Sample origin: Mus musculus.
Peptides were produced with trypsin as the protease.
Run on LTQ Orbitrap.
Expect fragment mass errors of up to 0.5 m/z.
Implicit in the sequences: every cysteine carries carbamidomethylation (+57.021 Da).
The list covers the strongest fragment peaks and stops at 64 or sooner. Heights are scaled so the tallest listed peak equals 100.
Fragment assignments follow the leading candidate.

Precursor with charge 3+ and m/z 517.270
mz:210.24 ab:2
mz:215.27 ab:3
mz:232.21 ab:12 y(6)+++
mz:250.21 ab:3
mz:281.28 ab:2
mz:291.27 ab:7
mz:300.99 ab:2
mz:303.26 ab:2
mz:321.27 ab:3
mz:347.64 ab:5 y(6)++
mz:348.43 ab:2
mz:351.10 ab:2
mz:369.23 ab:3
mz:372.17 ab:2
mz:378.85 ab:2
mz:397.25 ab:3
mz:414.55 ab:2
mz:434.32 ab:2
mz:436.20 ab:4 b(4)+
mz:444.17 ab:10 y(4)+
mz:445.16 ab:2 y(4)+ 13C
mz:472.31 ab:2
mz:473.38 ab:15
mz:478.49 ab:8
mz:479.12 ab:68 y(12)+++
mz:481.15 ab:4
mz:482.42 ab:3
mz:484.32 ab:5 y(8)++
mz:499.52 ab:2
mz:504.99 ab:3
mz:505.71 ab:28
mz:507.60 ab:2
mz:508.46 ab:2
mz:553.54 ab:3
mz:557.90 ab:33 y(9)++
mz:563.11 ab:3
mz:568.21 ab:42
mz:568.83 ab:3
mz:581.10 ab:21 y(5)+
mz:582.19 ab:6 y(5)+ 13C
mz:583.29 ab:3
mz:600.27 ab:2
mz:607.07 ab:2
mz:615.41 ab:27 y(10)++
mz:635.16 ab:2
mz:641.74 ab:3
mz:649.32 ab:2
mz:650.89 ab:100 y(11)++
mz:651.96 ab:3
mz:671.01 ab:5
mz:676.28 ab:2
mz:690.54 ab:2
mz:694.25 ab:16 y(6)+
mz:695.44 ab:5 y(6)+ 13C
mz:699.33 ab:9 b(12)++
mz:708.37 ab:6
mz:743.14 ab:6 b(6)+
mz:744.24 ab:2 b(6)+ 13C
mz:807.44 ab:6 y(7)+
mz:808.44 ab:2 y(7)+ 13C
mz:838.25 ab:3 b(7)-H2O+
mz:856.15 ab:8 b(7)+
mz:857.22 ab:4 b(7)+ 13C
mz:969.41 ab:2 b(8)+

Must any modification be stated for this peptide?
Yes, it carries a heavy SILAC label on K2 and a heavy SILAC label on K13.

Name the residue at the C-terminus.
K, lysine.

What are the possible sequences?
- DK[Label:13C(6)]ADFCIIHYAGK[Label:13C(6)] [99%]

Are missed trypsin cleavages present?
None.

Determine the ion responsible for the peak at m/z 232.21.
m/z 232.21 represents y(6)+++, namely the last 6 residues (IHYAGK), charge 3+.